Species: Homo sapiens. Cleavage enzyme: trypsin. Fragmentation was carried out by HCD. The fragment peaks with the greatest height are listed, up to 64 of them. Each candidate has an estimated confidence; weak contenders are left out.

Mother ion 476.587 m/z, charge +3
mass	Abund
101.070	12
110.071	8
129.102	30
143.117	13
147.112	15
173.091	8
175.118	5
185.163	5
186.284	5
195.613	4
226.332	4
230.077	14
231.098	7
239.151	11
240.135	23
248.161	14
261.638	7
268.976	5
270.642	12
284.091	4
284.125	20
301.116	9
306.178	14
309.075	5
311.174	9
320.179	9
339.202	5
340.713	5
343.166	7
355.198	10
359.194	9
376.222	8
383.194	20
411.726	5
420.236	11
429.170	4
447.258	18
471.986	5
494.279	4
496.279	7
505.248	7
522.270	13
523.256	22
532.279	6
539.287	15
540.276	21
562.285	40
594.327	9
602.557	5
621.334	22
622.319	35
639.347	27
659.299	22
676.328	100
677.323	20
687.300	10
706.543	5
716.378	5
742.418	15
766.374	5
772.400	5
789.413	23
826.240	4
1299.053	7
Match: QKPAN(deam)VLNDAQTK
Confidence: 70%
Competing matches: Q(deam)KPANVLNDAQTK (prob. 30%)
Too few site-determining ions to place the modification firmly.
Neutral mass: 1426.739 Da
Peak labels, assuming the first:
101.070  a1
129.102  y1-H2O
147.112  y1
230.077  internal-ND
239.151  b2-H2O
240.135  b2-NH3
248.161  y2
261.638  b5-H2O++
270.642  b5++
284.125  internal-PAN(deam)
301.116  internal-NDA
311.174  b6-H2O++
320.179  b6++
359.194  y3-NH3
376.222  y3
383.194  internal-PAN(deam)V
447.258  y4
496.279  internal-PAN(deam)VL
522.270  b5-H2O
523.256  b5-NH3
540.276  b5
562.285  y5
621.334  b6-H2O
622.319  b6-NH3
639.347  b6
659.299  y6-NH3
676.328  y6
789.413  y7